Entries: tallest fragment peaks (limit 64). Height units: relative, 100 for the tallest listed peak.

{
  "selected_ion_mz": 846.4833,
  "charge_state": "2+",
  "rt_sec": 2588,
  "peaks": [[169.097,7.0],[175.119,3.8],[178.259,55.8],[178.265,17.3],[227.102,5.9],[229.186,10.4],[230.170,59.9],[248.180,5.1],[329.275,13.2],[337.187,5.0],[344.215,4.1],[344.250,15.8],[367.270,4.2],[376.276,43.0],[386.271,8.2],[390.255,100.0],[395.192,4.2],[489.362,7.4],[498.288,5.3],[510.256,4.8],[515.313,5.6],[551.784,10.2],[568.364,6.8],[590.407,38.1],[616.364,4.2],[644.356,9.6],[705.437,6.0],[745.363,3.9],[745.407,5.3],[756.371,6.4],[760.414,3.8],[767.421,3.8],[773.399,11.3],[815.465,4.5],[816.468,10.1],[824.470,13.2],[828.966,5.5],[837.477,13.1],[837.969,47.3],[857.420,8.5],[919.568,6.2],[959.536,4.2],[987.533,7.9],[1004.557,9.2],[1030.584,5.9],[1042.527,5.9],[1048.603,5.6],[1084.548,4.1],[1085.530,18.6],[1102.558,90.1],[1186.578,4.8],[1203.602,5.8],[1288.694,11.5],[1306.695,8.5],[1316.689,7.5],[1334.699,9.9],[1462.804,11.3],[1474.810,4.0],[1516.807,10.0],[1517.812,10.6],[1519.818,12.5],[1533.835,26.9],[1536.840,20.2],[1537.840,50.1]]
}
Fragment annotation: y1 (376.276), y2 (489.362), y3 (590.407), y4 (705.437), y6 (919.568), y7 (1048.603), y9 (1306.695), b1 (386.271), b2 (515.313), b3 (644.356), b4 (773.399), b6 (987.533), b7 (1102.558), b7(2+) (551.784), b8 (1203.602), b9 (1316.689), y9-H2O (1288.694), b2-NH3 (498.288), b4-NH3 (756.371), b5-NH3 (857.420), b7-H2O (1084.548), b7-NH3 (1085.530), b8-NH3 (1186.578), a3 (616.364), a4 (745.407), a6 (959.536), prec-H2O(2+) (837.477), prec-NH3(2+) (837.969), intact tag (230.170)
Peptide: [+229.1629]-REEETLDTIK[+229.1629], firm, 99%
Modified residues: a TMT 6/10/11-plex tag on the N-terminus and a TMT 6/10/11-plex tag on K10
Chemical formula: C67[13C]8H128N16[15N]2O25
Monoisotopic mass: 1690.9507 Da
Matched intensity: 49%
Backbone bonds with an ion: 8 of 9
From protein: RNA helicase (LOC100766941, G3IG24)
Residues: 299-308
Order taken from the database: T5-L6

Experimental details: Origin (species): Cricetulus griseus. Experimental condition: tmt channels: CHO-K1-IgG cells, CHL-YN-IgG cells, lung tissue (triplicates); fraction: 23. Proteolytic enzyme: trypsin. Fragmentation by HCD; spectra measured on Orbitrap Fusion Lumos.